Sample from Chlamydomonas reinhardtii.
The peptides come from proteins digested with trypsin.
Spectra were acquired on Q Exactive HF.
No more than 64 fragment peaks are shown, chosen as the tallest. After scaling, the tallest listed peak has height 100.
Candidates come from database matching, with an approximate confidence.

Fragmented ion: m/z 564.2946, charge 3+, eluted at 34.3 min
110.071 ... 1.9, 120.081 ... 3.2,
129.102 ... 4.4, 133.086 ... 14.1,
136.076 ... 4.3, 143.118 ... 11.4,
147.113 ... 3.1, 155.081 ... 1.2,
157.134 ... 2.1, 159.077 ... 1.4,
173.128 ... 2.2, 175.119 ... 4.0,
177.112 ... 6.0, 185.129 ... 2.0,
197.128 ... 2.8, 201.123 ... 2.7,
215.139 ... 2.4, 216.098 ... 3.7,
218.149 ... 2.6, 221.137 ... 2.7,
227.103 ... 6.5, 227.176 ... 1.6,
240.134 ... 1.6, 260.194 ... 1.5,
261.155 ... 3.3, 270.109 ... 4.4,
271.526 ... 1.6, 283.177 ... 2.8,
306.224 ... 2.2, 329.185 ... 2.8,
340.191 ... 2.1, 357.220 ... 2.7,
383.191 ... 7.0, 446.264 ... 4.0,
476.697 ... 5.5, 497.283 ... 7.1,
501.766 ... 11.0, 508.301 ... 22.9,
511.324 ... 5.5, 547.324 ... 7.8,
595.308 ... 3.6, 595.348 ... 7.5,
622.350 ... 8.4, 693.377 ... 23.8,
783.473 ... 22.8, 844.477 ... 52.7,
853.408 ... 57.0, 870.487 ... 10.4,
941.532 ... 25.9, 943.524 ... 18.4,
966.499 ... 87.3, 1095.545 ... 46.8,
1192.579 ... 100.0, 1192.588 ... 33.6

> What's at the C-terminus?
That is arginine (R).

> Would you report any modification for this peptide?
Yes, this peptide has carbamidomethylation on C10.

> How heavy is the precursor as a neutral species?
The expression (m/z − 1.00728) × 3 evaluates to 1689.862 Da.

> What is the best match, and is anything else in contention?
GIAGSLPELC(+57.02)ANPHVR
Certainty: confident

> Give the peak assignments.
y8 (966.499); y7 (853.408); y9 (1095.545); y10 (1192.588); y6 (693.377); y4 (508.301); a2 (143.118); y5 (622.350); internal PE (227.103); y1 (175.119); internal AGS (216.098); internal IAGS (329.185); internal SL (201.123); internal SL-CO (173.128); internal IA-CO (157.134); internal IA (185.129); imm H (110.071)